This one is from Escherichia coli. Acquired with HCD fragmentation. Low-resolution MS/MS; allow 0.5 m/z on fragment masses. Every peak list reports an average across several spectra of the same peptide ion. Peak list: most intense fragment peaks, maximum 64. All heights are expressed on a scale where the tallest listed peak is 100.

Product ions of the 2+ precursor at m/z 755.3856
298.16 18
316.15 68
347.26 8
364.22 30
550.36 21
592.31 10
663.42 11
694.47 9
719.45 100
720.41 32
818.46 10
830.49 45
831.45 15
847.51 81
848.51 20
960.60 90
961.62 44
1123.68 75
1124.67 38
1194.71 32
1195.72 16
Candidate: AN[Deamidated]EAYLQGQL[Label:13C(6)]GNPK 85% or none of these 15%
Molecular formula: C59[13C]6H102N18O23
Monoisotopic mass: 1508.7567 Da
Backbone bonds with an ion: 5 of 13
Source protein: Fructose-bisphosphate aldolase class 2 (fbaA, P0AB71)
Location: 306-319
Stretches of unproven order: A1-E3, G8-K14
Interpreted peaks: 298.16 b3-H2O, 316.15 b3, 550.36 b5, 663.42 b6, 719.45 y7, 720.41 y7 M+1, 830.49 y8-NH3 or b8-H2O, 847.51 y8, 960.60 y9, 961.62 y9 M+1, 1123.68 y10, 1124.67 y10 M+1, 1194.71 y11, 1195.72 y11 M+1